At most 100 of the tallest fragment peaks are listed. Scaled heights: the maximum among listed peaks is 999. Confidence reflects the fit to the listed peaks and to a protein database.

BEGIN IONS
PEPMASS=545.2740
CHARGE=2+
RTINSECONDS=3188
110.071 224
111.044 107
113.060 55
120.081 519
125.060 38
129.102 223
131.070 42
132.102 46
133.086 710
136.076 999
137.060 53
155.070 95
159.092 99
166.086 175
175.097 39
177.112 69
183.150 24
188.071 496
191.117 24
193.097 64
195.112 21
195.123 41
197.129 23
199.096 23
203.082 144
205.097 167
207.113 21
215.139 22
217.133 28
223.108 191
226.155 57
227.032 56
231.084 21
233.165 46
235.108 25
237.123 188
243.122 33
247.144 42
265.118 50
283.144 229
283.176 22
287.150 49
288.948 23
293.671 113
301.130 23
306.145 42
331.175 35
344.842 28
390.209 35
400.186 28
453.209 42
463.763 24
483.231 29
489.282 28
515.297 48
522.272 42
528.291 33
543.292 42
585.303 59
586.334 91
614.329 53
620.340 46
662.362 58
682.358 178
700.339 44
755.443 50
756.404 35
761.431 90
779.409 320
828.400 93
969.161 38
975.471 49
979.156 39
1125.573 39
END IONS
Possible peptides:
#1 YFPPKGYAF [0.99]
Elemental formula: C57H72N10O12 | Matched intensity: 38% | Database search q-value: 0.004
Assigned peaks: 120.081 imm F, 136.076 imm Y, 166.086 y1, 237.123 y2, 283.144 a2, 283.176 PKG internal, 390.209 y7++, 400.186 y3, 543.292 PPKGY internal, 585.303 y5, 614.329 PPKGYA internal, 682.358 y6, 779.409 y7

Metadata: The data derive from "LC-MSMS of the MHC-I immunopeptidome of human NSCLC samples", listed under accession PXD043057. The origin of the sample is Homo sapiens. Sample conditions: material: lung tumor tissue; clinical group: non-small cell lung carcinoma; extract: MHC class I immunoprecipitation (W6/32), eluted peptides. Digestion: none; peptides measured without protease treatment. MS instrument: orbitrap.